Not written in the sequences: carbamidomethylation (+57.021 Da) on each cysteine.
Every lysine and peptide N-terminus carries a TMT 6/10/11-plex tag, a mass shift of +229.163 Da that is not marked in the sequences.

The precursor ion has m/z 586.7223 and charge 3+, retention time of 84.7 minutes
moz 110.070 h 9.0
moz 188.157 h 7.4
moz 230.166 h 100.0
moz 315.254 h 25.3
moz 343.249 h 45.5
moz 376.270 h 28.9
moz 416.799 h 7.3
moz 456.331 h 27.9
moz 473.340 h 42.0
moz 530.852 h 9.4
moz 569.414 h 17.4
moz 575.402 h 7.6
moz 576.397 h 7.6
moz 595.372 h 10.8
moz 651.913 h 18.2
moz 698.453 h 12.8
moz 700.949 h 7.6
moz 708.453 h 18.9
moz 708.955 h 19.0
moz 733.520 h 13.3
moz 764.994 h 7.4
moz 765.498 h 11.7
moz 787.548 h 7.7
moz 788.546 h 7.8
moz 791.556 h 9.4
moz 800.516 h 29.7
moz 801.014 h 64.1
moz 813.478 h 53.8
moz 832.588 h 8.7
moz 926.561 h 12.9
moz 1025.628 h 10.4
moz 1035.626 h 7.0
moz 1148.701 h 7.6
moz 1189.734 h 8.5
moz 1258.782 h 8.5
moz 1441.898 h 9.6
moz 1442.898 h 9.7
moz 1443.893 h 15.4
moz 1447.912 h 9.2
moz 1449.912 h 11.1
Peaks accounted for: y1 +K at 376.27; y2 +K at 733.52; y3 +V at 832.59; y3^2 at 416.80; y4^2 +L at 473.34; y5^2 +D at 530.85; y6 +E at 1189.73; y6^2 at 595.37; y7^2 +L at 651.91; y8^2 +L at 708.45; b1 +L at 343.25; b2 +L at 456.33; b3 +L at 569.41; b4 +E at 698.45; b5 +D at 813.48; b6 +L at 926.56; b7 +V at 1025.63; a1 at 315.25; cleaved tag at 230.17; y8^2 isotope at 708.96
Likeliest peptide: LLLEDLVKK
Estimated confidence: 99%
Other contenders: none found
Mods: only the fixed ones | Elemental formula: C74[13C]12H151N14[15N]3O20 | Matched intensity: 66% | Cleavages seen: 8 of 8 | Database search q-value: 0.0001 | Protein: Acetyl-CoA carboxylase 1 (Acaca, Q5SWU9) | Species: Mus musculus | Precursor neutral mass: 1757.145 Da | Order taken from the database: none

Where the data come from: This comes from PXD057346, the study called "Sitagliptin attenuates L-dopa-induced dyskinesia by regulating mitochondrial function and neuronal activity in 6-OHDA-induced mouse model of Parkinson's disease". Organism: Mus musculus. Experimental condition: run type: fraction series; material: striatum; mixed conditions: vehicle + L-dopa and sitagliptin + L-dopa; fraction: fraction 01. Digestion of the proteins employed trypsin. The fragmentation method was HCD, and the measurements were made on Orbitrap Exploris 240.